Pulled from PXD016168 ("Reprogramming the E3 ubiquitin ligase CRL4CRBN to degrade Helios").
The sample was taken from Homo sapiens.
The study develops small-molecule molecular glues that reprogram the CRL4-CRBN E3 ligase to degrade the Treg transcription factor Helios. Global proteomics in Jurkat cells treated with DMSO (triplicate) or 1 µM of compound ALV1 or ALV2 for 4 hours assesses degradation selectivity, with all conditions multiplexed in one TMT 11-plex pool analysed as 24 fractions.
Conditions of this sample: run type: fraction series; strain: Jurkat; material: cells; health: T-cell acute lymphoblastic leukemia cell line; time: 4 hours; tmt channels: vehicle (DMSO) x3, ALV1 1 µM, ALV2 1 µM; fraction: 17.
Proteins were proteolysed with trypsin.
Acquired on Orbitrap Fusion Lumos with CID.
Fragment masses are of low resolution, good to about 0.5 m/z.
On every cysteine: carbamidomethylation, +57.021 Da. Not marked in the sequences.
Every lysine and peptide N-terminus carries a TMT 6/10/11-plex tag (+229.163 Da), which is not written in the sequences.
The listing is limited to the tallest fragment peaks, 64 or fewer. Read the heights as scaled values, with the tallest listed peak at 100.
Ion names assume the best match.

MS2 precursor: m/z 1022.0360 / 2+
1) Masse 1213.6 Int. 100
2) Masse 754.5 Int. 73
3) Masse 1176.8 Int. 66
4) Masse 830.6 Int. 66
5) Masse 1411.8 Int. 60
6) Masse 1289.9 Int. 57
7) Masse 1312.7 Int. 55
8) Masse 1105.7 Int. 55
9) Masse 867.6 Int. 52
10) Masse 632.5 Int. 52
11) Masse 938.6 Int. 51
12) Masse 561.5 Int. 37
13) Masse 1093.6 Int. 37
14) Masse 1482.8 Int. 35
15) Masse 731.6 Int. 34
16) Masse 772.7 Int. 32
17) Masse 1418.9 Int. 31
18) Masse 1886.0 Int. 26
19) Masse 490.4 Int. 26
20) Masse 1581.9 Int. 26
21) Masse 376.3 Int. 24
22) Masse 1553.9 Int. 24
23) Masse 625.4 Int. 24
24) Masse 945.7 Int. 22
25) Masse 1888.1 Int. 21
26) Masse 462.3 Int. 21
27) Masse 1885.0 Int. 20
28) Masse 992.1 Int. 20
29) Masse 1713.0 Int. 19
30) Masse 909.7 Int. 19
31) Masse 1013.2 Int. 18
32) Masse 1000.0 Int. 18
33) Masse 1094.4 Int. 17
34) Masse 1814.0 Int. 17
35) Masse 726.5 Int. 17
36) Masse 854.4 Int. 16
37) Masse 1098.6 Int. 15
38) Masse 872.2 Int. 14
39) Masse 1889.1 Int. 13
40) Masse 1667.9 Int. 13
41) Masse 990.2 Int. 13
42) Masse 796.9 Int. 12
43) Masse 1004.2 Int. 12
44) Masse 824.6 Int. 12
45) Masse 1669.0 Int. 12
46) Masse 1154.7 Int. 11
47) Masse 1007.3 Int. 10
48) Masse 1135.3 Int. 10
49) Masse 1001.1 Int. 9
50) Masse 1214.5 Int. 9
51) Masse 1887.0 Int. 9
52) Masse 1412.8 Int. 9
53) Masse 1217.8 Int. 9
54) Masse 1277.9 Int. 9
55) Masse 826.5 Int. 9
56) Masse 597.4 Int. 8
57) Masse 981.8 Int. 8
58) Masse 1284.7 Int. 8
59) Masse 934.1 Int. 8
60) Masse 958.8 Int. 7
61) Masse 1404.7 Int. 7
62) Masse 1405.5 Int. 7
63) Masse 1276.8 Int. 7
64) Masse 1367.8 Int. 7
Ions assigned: [(376.3, "y1"), (462.3, "b2"), (490.4, "y2"), (561.5, "y3"), (597.4, "a3"), (625.4, "b3"), (632.5, "y4"), (726.5, "a4"), (731.6, "y5"), (754.5, "b4"), (830.6, "y6"), (867.6, "b5"), (938.6, "b6"), (945.7, "y7"), (1013.2, "parent-H2O^2"), (1098.6, "b7"), (1105.7, "y8"), (1176.8, "y9"), (1213.6, "b8"), (1214.5, "b8 M+1"), (1284.7, "a9"), (1289.9, "y10"), (1312.7, "b9"), (1411.8, "b10"), (1412.8, "b10 M+1"), (1418.9, "y11"), (1482.8, "b11"), (1553.9, "b12"), (1581.9, "y12"), (1667.9, "b13"), (1669.0, "b13 M+1"), (1713.0, "y13")]
Candidates:
- TMYELACDVVAANK, probability 99%
Mods: only the fixed ones
Formula: C83[13C]8H149N19[15N]2O27S2
Mass error: -0.4 ppm
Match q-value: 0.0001
Protein: Protein arginine N-methyltransferase 9 (PRMT9, Q6P2P2)
Measured neutral mass: 2042.057 Da